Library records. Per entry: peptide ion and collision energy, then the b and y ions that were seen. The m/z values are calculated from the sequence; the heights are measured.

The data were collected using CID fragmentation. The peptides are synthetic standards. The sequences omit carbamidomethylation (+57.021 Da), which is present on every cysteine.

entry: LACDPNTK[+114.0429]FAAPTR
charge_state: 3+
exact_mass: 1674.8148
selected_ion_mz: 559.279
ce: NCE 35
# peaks
746.354;1.000 <y12^2>
608.825;0.820 <y10^2>
662.362;0.380 <y6>
515.294;0.340 <y5>
444.257;0.270 <y4>
373.219;0.250 <y3>
460.186;0.240 <b4>
781.873;0.180 <y13^2>
507.737;0.160 <b8^2>
666.339;0.120 <y11^2>
616.790;0.090 <b10^2>
772.329;0.080 <b7>
185.128;0.070 <b2>
276.167;0.070 <y2>
452.754;0.070 <y7^2>
345.159;0.060 <b3>
652.309;0.060 <b11^2>
331.685;0.050 <y6^2>
503.277;0.050 <y8^2>
581.271;0.050 <b9^2>
671.282;0.050 <b6>
1014.467;0.030 <b8>
1119.591;0.020 <y9>

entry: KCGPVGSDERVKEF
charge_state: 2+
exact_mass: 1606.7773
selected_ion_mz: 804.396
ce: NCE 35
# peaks
740.348;1.000 <y13^2>
657.335;0.640 <b12^2>
1066.516;0.510 <y9>
1319.659;0.490 <y12>
721.856;0.470 <b13^2>
678.393;0.270 <y5>
631.822;0.170 <y11^2>
660.333;0.150 <y12^2>
1262.638;0.130 <y11>
542.276;0.110 <b5>
593.288;0.100 <b11^2>
922.463;0.090 <y7>
1009.495;0.090 <y8>
1185.568;0.090 <b11>
1479.690;0.080 <y13>
289.133;0.070 <b2>
807.436;0.070 <y6>
423.224;0.060 <y3>
930.399;0.060 <b9>
599.297;0.040 <b6>
1086.500;0.040 <b10>
1165.585;0.040 <y10>
1313.663;0.040 <b12>
346.154;0.030 <b3>
686.329;0.030 <b7>
465.703;0.010 <b9^2>
522.292;0.010 <y4>
583.296;0.010 <y10^2>

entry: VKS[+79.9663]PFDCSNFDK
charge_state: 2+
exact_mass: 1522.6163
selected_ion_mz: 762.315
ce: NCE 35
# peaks
1129.462;1.000 <y9>
754.317;0.370 <b6>
770.314;0.330 <y6>
885.341;0.230 <y7>
1296.460;0.200 <y10>
1377.518;0.140 <b11>
228.171;0.130 <b2>
395.169;0.110 <b3>
610.283;0.110 <y5>
262.140;0.070 <y2>
409.208;0.060 <y3>
639.290;0.050 <b5>
648.734;0.050 <y10^2>
1032.409;0.050 <y8>
523.251;0.040 <y4>
565.235;0.040 <y9^2>
689.263;0.040 <b11^2>
1262.491;0.040 <b10>
914.348;0.030 <b7>
1115.423;0.030 <b9>
501.194;0.020 <b8^2>
631.749;0.020 <b10^2>
1001.380;0.020 <b8>
492.222;0.010 <b4>
516.708;0.010 <y8^2>

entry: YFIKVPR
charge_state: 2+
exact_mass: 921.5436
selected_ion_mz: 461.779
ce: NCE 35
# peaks
612.419;1.000 <y5>
499.335;0.710 <y4>
371.240;0.600 <y3>
311.139;0.550 <b2>
380.247;0.330 <y6^2>
306.713;0.240 <y5^2>
272.172;0.190 <y2>
424.223;0.190 <b3>
175.119;0.180 <y1>
552.318;0.120 <b4>
651.386;0.080 <b5>
374.723;0.060 <b6^2>
250.171;0.030 <y4^2>
748.439;0.030 <b6>
759.488;0.030 <y6>
326.197;0.010 <b5^2>

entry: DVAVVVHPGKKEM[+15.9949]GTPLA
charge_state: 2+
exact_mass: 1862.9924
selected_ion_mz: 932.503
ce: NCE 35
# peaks
1144.603;1.000 <y11>
782.911;0.912 <b15^2>
887.980;0.882 <b17^2>
720.404;0.676 <b7>
1281.662;0.382 <y12>
484.277;0.353 <b5>
825.456;0.353 <y16^2>
874.478;0.323 <b9>
385.208;0.265 <b4>
583.345;0.206 <b6>
1564.815;0.206 <b15>
740.403;0.177 <y14^2>
1380.730;0.177 <y13>
300.192;0.118 <y3>
641.335;0.118 <y12^2>
690.869;0.118 <y13^2>
789.937;0.118 <y15^2>
817.457;0.118 <b8>
1002.573;0.118 <b10>
1047.550;0.118 <y10>
286.140;0.088 <b3>
831.438;0.088 <b16^2>
862.434;0.088 <y8>
1130.668;0.088 <b11>
1259.711;0.088 <b12>
1479.799;0.088 <y14>
605.296;0.059 <y6>
703.877;0.059 <b13^2>
732.387;0.059 <b14^2>
1406.746;0.059 <b13>
734.339;0.029 <y7>